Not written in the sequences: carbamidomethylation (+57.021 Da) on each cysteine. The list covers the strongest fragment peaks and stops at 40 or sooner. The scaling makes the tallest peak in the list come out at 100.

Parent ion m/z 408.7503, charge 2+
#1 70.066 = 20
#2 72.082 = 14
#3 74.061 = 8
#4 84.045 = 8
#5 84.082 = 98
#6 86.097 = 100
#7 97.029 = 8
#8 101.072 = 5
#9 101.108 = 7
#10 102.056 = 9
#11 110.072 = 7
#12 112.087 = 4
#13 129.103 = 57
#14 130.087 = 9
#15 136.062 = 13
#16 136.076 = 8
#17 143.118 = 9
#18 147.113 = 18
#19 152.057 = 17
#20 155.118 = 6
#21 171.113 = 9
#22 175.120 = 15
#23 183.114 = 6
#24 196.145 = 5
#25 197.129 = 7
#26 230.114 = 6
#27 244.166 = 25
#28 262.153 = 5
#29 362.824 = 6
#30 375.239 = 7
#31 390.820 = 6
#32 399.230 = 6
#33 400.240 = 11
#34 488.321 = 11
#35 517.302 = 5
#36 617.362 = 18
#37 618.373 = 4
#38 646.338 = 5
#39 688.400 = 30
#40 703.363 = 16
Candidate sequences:
  KAELLSR (99%)
Formula: C35H65N11O11
Theoretical neutral mass: 815.4865 Da
Precursor error: -0.6 ppm
Share of listed intensity explained: 52%
Backbone bonds with an ion: 6 of 6
Protein: Anaphase-promoting complex subunit 7 (ANAPC7, Q9UJX3)
Species: Homo sapiens
Residues the ladder does not order: none
Labelled peaks: 84.045 [Imm-E-H2O], 84.082 [Imm-K-NH3], 86.097 [Imm-L/I], 101.108 [a1], 102.056 [Imm-E], 112.087 [Imm-R-NH3], 175.120 [y1], 183.114 [b2-NH3], 262.153 [y2], 375.239 [y3], 400.240 [parent-NH3++], 488.321 [y4], 617.362 [y5], 688.400 [y6]

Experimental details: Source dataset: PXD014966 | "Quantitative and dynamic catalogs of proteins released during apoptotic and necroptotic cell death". Sample origin: Homo sapiens. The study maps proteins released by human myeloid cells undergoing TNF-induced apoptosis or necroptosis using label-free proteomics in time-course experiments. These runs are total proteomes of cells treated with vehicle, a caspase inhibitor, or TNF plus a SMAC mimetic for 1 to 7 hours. The sample: time: 7 h; method: label-free. The digesting enzyme was trypsin. The fragments were produced by HCD.